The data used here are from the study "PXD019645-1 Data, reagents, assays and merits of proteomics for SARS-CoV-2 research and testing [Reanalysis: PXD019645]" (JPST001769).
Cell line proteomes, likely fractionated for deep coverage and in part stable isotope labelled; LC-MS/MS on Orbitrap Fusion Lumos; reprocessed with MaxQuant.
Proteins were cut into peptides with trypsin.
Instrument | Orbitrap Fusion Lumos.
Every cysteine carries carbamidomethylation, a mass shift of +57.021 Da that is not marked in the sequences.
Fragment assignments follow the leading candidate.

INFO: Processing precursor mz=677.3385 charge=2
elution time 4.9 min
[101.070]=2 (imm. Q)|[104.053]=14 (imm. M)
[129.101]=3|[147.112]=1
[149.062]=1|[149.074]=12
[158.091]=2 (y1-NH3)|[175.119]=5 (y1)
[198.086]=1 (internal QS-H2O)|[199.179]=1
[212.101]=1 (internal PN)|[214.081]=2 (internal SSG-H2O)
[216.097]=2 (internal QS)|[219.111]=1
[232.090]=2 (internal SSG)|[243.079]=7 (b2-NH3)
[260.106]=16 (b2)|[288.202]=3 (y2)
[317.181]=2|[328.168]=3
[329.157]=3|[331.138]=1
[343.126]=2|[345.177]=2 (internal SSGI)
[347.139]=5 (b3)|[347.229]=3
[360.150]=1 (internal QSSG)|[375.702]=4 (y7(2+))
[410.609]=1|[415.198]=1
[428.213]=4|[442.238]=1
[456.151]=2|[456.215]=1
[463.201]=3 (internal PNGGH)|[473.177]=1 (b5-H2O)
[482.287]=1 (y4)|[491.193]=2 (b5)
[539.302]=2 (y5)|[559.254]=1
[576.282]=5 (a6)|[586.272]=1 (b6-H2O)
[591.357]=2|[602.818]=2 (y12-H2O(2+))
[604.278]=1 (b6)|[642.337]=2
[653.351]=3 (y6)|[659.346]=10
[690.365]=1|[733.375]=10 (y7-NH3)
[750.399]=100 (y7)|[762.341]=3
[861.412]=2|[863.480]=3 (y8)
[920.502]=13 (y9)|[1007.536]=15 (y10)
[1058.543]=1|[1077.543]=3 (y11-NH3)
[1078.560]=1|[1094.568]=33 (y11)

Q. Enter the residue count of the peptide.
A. It has 13 residues.

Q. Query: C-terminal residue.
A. That is arginine (R).

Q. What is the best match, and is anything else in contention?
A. MQSSGIPNGGHIR
Probability: 99%

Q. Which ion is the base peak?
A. Assignment for m/z 750.399: y7, i.e. the last 7 residues (PNGGHIR), charge 1+.

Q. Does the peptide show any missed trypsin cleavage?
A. It has none.

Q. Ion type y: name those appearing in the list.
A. y1, y2, y4, y5, y6, y7, y8, y9, y10 and y11.